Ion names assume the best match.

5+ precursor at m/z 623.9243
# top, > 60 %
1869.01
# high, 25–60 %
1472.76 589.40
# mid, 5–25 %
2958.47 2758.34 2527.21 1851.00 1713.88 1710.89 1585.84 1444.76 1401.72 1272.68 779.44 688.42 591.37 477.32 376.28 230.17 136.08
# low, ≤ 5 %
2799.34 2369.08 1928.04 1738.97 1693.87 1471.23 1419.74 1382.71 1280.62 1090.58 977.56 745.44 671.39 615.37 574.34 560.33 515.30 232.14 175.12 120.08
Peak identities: {"y1": 376.28, "y3": 589.40, "y7": 977.56, "y10": 1382.71, "b3": 560.33, "b18": 2527.21, "immonium F": 120.08, "whole tag": 230.17}
Putative IDs:
#1 [+229.1629]-TTQFSC[+57.0215]TLGEK[+229.1629]FEETTADGRK[+229.1629] with a sodium ion in place of a proton (+21.982 Da) (unlocalised), probability 40%

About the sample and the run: Source species: Homo sapiens. Biopsies lysed in 8 M urea, homogenized, reduced/alkylated, trypsin digested, TMT-11plex labelled and pooled; offline reverse-phase fractionation (discovery cohort); TiO2 phosphopeptide enrichment; Easy nLC 1200 nanoflow LC on Q Exactive HF-X, HCD; MaxQuant search. Conditions of this sample: material: esophageal biopsy; multiplexed: Barrett's esophagus, paired adjacent normal and non-Barrett's control biopsies. The proteins were cleaved with trypsin. Which instrument? Q Exactive HF-X. These are deconvoluted peaks, so an ion of higher charge, the precursor included, can appear at its 1+ m/z.